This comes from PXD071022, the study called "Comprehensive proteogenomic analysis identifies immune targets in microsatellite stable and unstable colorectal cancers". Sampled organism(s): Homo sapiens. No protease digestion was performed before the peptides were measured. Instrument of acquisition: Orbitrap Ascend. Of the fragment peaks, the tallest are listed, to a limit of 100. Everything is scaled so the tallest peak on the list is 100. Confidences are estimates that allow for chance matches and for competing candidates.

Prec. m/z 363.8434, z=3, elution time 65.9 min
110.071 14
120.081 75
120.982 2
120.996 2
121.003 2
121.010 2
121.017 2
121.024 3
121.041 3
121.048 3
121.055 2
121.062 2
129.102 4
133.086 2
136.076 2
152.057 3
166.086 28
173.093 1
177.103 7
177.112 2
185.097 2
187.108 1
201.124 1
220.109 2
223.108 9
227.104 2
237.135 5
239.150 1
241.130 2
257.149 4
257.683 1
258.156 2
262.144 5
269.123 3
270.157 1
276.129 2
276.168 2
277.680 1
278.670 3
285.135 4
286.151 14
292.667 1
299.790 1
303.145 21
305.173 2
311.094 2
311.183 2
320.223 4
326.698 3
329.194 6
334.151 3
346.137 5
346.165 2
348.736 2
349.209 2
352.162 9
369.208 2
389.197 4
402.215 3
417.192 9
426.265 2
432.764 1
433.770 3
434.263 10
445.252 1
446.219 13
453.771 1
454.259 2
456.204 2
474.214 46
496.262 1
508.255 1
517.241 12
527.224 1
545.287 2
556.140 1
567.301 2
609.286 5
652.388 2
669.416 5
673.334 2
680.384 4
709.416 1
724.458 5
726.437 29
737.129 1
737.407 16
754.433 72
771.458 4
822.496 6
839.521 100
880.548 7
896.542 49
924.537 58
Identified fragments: y1 +F = 166.09; y2 +H = 303.15; y3 +V = 402.22; y4 +D = 517.24; y6 +GV = 673.33; b2 +RE = 286.15; b3 +M = 417.19; b4 +G = 474.21; y2-18 = 285.14; b2-17 = 269.12; b4-18 = 456.20; a2 = 258.16; a3 = 389.20; a4 = 446.22; internal-DVH = 352.16; immonium H = 110.07; immonium F = 120.08
Best hit: REMGVDVHF
How sure: 0.99
Modifications: none
Molecular formula: C47H72N14O14S
Calculated mass: 1088.5073 Da
Precursor mass error: +1.0 ppm
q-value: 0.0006
Protein: Neuroblast differentiation-associated protein AHNAK (AHNAK, Q09666)
Position in protein: 5676-5684